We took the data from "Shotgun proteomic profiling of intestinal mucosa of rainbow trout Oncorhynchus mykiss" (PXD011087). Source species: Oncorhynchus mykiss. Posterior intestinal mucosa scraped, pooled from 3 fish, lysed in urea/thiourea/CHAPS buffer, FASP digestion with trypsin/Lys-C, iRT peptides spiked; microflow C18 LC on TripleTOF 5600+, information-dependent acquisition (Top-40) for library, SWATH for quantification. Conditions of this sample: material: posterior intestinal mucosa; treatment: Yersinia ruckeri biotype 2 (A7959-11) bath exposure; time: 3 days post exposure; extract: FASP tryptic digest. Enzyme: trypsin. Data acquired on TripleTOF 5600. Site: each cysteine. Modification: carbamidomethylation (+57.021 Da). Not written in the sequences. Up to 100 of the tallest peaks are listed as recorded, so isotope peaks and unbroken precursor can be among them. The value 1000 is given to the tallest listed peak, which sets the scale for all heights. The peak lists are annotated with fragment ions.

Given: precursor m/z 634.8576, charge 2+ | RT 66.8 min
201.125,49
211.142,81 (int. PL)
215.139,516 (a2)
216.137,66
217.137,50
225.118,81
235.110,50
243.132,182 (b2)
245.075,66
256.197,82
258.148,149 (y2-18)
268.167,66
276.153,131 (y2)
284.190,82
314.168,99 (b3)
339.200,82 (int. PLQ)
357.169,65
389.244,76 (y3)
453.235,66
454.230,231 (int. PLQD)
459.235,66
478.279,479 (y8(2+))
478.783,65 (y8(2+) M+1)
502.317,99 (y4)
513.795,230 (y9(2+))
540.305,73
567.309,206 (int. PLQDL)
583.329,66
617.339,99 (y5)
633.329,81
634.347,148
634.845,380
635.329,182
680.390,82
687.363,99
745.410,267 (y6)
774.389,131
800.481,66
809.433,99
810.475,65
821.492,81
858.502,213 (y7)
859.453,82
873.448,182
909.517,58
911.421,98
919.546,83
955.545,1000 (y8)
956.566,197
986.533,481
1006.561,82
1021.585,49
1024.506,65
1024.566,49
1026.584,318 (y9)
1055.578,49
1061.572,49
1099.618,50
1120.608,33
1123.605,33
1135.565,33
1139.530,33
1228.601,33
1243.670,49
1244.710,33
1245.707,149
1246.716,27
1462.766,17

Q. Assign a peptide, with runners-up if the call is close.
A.
  ELAPLQDLIEK - 99%

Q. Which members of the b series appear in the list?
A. b2 and b3.

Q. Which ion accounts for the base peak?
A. The peak at m/z 955.545 is the ion y8, which here means the last 8 residues (PLQDLIEK), charge 1+.

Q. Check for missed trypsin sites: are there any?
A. No, none.

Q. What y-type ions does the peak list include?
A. y2, y3, y4, y5, y6, y7, y8 and y9.